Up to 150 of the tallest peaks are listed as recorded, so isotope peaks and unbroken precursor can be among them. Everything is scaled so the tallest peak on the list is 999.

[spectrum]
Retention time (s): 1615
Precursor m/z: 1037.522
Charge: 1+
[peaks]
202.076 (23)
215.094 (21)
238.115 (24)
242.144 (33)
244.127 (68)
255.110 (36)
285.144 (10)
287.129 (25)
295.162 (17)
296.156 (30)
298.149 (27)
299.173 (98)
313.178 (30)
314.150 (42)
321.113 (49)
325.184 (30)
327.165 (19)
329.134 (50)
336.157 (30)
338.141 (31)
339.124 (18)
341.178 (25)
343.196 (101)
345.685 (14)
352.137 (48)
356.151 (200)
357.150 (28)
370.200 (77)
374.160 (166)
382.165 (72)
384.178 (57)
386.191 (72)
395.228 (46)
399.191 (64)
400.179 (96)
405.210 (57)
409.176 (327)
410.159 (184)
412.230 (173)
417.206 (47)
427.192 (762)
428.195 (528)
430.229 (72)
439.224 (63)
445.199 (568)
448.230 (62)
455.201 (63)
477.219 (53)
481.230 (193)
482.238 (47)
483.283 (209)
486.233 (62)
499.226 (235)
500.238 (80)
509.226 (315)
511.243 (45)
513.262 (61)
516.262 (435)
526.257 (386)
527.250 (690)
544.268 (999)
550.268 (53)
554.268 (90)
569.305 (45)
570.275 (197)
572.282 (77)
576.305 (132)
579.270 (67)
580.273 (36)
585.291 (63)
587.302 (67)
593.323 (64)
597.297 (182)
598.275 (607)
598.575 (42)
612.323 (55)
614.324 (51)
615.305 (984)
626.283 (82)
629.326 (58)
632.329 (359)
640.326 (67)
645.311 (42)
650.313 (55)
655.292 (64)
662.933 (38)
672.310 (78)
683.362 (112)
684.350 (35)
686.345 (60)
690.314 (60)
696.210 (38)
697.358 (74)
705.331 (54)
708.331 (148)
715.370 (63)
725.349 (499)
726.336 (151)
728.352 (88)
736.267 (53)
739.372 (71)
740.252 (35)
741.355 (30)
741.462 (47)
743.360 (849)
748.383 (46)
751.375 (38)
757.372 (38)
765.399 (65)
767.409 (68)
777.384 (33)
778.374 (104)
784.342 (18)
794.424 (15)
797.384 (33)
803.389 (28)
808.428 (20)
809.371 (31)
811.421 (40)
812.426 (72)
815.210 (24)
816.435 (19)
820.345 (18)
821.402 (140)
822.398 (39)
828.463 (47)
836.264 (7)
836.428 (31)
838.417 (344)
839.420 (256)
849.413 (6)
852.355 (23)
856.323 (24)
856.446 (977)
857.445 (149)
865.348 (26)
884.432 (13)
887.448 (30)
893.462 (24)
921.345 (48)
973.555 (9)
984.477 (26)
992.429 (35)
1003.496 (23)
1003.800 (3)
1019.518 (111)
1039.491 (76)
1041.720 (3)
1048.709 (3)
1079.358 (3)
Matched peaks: b_6 (544.268); b_7 (615.305); b_9 (856.446); b_8 (743.360); b_5-H2O (427.192); b_6-NH3 (527.250); b_7-NH3 (598.275); b_5 (445.199); b_8-H2O (725.349); b_6-H2O (526.257); b_9-H2O (838.417); b_9-H2O M+1 (839.420); b_7-H2O (597.297); b_4 (374.160); b_8-NH3 (726.336); b_9 M+1 (857.445); y_5-NH3 (576.305); prec-H2O (1019.518); ATAV internal (343.196); VAQ internal (299.173); AVAQ internal (370.200); ATA internal (244.127); a_7 (587.302); y_7 (765.399); y_5 (593.323); a_8 (715.370); y_3-H2O (405.210); a_5 (417.206); y_7-NH3 (748.383); QL internal (242.144); y_8 (836.428); AQL internal (313.178); b_2 (202.076); y_2 (295.162)
Rank 1: NSATAVAQLY (0.99)
Modifications: none
Matched intensity: 54%
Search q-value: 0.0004
Protein: HUWE1-associated protein modifying stress responses 1 (HAPSTR1, Q14CZ0)
Residues the ladder does not order: N1-S2

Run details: The sample material stems from Homo sapiens. Conditions of this sample: material: pleural effusion cells; clinical group: epithelioid malignant pleural mesothelioma; extract: HLA class I peptides (W6/32 immunoprecipitation). The analysis was done without digesting the sample with a protease. MS instrument: Bruker Daltonics timsTOF series.